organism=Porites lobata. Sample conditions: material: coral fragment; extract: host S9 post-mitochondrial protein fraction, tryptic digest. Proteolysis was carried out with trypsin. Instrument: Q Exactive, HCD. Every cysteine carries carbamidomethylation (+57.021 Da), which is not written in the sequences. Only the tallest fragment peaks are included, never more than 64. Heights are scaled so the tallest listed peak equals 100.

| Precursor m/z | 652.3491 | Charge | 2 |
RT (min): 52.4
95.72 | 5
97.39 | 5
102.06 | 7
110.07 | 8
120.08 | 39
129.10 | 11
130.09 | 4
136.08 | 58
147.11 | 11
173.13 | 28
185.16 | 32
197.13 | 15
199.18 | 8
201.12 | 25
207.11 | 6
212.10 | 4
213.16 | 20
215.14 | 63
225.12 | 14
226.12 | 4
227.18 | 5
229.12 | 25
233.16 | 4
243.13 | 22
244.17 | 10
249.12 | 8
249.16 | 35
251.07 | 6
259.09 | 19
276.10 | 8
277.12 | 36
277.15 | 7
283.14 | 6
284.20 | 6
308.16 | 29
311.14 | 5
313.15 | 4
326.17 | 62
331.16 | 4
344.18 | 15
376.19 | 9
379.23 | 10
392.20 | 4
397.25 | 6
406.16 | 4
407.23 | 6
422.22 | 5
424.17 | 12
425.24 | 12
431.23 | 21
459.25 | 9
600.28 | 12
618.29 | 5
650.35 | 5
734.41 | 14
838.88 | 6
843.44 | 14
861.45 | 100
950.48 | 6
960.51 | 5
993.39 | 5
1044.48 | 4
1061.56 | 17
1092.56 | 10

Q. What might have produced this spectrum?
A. EITVPNTFGTPK
Confidence: 0.99
Other contenders: none

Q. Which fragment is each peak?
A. a1 = 102.06, imm(F) = 120.08, y1-H2O = 129.10, y1-NH3 = 130.09, y1 = 147.11, TV-CO internal = 173.13, VP internal = 197.13, TV internal = 201.12, PN internal = 212.10, a2 = 215.14, b2-H2O = 225.12, b2 = 243.13, y2 = 244.17, TF internal = 249.12, PNT internal = 313.15, b3-H2O = 326.17, b3 = 344.18, y8-H2O++ = 422.22, b4-H2O = 425.24, y8++ = 431.23, PNTFGT internal = 618.29, y6 = 650.35, y8-H2O = 843.44, y8 = 861.45, y9 = 960.51, y10 = 1061.56

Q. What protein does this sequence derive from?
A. Arachidonate 5-lipoxygenase (PLOB_00035585, A0ABN8N1B6), residues 479 to 490 (not unique: other genes encoding it, 2).

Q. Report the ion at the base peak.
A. For m/z 861.45, the assignment is y8: the last 8 residues (PNTFGTPK), charge 1+.

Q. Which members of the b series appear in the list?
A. b2 and b3.

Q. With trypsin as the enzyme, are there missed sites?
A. None present.